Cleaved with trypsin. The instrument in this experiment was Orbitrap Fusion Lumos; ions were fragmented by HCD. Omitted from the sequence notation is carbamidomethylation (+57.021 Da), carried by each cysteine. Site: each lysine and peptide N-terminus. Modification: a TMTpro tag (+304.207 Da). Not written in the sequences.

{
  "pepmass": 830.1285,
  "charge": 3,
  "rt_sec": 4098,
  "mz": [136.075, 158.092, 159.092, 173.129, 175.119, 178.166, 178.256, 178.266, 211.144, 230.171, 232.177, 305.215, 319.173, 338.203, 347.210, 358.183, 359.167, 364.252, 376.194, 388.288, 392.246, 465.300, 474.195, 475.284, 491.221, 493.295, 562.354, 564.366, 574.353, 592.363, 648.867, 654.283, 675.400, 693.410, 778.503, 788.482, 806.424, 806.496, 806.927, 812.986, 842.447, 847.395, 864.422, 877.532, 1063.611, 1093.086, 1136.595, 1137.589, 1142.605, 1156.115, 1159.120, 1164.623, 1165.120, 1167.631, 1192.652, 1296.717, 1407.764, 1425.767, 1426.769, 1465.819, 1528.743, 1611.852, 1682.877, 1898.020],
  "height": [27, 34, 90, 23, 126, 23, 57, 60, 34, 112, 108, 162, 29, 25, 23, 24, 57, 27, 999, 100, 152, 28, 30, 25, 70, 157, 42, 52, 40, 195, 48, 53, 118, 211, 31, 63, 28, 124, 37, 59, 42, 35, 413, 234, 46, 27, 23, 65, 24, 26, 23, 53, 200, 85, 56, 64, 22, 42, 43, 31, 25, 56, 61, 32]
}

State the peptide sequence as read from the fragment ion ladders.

Charge 3+ and m/z 830.1285 put the neutral mass of the precursor at 2487.364 Da.

Reading from the C-terminal end, the y series starts at water plus a proton (19.018):
y1 175.119: +156.101 = R
y3 319.173: +144.054 = tentatively G + S, order unknown
y4 376.194: +57.021 = G
y5 491.221: +115.027 = D
y6 654.283: +163.062 = Y
y8 864.422: +210.139 = tentatively L/I + P, order unknown
y9 1296.717: +432.295 = K(+304.21)
y10 1425.767: +129.050 = E
y11 1611.852: +186.085 = W
y12 1682.877: +71.025 = A
The whole peptide (MH+) lies 805.49 above the last y ion, matching unidentified residues

b series, read from the N-terminus, beginning at a proton (1.007):
b1 392.246: +391.239 = S with the terminal +304.21
b2 493.295: +101.049 = T
b3 592.363: +99.068 = V
b4 693.410: +101.047 = T
b5 806.496: +113.086 = L/I
b6 877.532: +71.036 = A
b7 1063.611: +186.079 = W
b8 1192.652: +129.041 = E

These steps get as far as STVTLAWEK(210.139 Da)YDG(144.054 Da)R, leaving the gaps open. Leu and Ile weigh the same, so both are written L.

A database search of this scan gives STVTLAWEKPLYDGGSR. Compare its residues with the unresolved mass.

210.139 Da is PL, whose residues add up to 210.137.
144.054 Da is GS, whose residues add up to 144.053.
The peptide's calculated mass is 2487.362 Da.

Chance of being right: 0.99
Fragment matches: imm(Y) 136.08, y1-17 158.09, imm(W) 159.09, y1 175.12, int(PL) 211.14, tag ion 305.22, y3 319.17, y4-18 358.18, y4-17 359.17, a1 364.25, y4 376.19, b1 392.25, a2 465.30, y5-17 474.20, b2-18 475.28, y5 491.22, b2 493.30, int(EK) 562.35, a3 564.37, b3-18 574.35, b3 592.36, y9^2 648.87, y6 654.28, b4-18 675.40, b4 693.41, a5 778.50, b5-18 788.48, y11^2 806.42, b5 806.50, y11^2 isotope 806.93, b9^2 812.99, y8-17 847.40, y8 864.42, b6 877.53, b7 1063.61, b8 1192.65, y9 1296.72, y10-18 1407.76, y10 1425.77, y10 isotope 1426.77, y11 1611.85, y12 1682.88